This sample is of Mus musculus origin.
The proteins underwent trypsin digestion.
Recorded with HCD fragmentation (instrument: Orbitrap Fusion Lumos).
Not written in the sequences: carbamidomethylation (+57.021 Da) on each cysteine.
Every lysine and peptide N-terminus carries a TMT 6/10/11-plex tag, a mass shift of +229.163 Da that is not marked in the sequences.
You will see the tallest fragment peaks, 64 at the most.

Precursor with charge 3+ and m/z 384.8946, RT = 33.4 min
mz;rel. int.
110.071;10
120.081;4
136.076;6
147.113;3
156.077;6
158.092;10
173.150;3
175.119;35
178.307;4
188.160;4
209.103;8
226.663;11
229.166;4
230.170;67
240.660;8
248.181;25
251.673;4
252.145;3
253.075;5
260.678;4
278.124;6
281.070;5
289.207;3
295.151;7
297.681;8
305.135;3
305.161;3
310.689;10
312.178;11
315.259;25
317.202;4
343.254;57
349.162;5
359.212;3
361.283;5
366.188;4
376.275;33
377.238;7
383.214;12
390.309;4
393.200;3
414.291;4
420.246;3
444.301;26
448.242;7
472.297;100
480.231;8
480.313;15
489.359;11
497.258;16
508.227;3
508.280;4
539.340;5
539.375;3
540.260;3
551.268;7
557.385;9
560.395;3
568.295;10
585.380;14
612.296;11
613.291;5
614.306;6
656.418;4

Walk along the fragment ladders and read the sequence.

The neutral mass calculated from the precursor m/z 384.8946 and charge 3+ is 1151.662 Da.

The y-ion series, read from the C-terminus, with a start of 19.018 (water plus a proton):
y1 175.119: +156.101 = R
y2 312.178: +137.059 = H
y3 383.214: +71.036 = A
y4 497.258: +114.044 = N
y5 568.295: +71.037 = A
MH+ - last y ion: 584.37 = an unread stretch

From the N-terminus, the b series, with one proton (1.007) as its origin:
b1 343.254: +342.247 = L/I with the terminal +229.16
b2 472.297: +129.043 = E
b3 585.380: +113.083 = L/I
b4 656.418: +71.038 = A

Answer: the peptide is LEIANAHR, with calculated mass 1151.661 Da. The ladders do not distinguish L from I.

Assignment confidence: 99%
Peak labels: 110.071 [immonium H], 158.092 [y1-NH3], 175.119 [y1], 209.103 [int(AH)], 230.170 [tag ion], 295.151 [y2-NH3], 312.178 [y2], 315.259 [a1], 343.254 [b1], 366.188 [y3-NH3], 383.214 [y3], 444.301 [a2], 472.297 [b2], 480.231 [y4-NH3], 497.258 [y4], 551.268 [y5-NH3], 557.385 [a3], 568.295 [y5], 585.380 [b3], 656.418 [b4]